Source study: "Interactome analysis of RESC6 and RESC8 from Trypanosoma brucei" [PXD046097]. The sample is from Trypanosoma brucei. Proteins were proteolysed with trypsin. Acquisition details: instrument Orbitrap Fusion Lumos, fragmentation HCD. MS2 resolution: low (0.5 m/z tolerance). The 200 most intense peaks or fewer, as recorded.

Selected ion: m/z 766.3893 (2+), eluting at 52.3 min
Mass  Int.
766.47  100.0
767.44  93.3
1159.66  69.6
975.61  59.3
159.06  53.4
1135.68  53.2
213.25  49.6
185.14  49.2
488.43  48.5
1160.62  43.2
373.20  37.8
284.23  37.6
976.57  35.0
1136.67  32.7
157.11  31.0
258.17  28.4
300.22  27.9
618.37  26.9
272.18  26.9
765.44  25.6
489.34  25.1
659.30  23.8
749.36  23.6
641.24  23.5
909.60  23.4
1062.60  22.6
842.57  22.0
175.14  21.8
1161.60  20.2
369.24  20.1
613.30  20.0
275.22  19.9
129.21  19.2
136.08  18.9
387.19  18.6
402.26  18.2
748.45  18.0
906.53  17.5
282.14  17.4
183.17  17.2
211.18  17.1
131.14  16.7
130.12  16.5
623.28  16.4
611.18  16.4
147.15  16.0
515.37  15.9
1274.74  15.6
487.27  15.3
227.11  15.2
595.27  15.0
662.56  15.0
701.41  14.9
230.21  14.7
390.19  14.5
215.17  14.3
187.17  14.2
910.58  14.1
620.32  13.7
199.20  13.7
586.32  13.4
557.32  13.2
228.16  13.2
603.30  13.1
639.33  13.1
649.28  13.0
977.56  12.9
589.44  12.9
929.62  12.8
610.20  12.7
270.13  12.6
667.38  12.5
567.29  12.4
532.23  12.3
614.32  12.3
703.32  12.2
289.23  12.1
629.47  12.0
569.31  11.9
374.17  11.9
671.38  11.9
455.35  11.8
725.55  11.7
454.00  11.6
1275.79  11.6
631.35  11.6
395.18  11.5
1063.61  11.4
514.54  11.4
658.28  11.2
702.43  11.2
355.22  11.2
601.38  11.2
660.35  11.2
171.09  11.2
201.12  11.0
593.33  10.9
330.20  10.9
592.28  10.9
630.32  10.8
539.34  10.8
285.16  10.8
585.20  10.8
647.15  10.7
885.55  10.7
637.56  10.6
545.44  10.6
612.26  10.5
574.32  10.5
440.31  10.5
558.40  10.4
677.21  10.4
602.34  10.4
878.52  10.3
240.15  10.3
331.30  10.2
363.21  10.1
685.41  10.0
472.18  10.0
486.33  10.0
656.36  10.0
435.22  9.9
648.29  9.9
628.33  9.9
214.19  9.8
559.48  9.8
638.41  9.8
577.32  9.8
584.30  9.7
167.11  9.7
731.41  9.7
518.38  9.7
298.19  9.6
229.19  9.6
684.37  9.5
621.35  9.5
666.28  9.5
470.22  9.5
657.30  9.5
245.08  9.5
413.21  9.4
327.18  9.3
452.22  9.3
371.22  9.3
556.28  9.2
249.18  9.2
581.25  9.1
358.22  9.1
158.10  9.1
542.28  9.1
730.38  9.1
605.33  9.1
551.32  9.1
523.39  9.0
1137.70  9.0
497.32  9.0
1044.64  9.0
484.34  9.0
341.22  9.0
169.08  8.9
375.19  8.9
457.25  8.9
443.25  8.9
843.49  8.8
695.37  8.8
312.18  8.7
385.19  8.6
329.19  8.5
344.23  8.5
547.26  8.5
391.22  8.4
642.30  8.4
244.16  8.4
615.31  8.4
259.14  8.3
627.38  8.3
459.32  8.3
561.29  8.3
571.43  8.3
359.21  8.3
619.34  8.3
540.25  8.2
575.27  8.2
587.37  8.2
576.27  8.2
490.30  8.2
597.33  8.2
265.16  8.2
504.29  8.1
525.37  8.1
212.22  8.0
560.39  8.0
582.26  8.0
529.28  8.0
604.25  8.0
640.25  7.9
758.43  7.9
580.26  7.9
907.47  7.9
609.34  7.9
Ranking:
1. TGVDPSPLFEVDGAK	firm
Modified residues: none
Elemental formula: C68H106N16O24
Calculated monoisotopic mass: 1530.7566 Da
Precursor error: +4.9 ppm
Share of listed intensity explained: 23%
Cleavages seen: 11 of 14
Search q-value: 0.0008
Protein's organism: Trypanosoma brucei
Ion assignments: y1 at 147.15, y3 at 275.22, y4 at 390.19, y5 at 489.34, y6 at 618.37, y8 at 878.52, y9 at 975.61, y9++ at 488.43, y10 at 1062.60, y11 at 1159.66, y12 at 1274.74, b2 at 159.06, b3 at 258.17, b4 at 373.20, b5 at 470.22, b6 at 557.32, y6-NH3 at 601.38, b3-H2O at 240.15, b4-H2O at 355.22, b5-H2O at 452.22, b6-H2O at 539.34, a2 at 131.14, a3 at 230.21, a6 at 529.28, b4 M+1 at 374.17, y5 M+1 at 490.30, y6 M+1 at 619.34, y9 M+1 at 976.57, y10 M+1 at 1063.61, y11 M+1 at 1160.62, y12 M+1 at 1275.79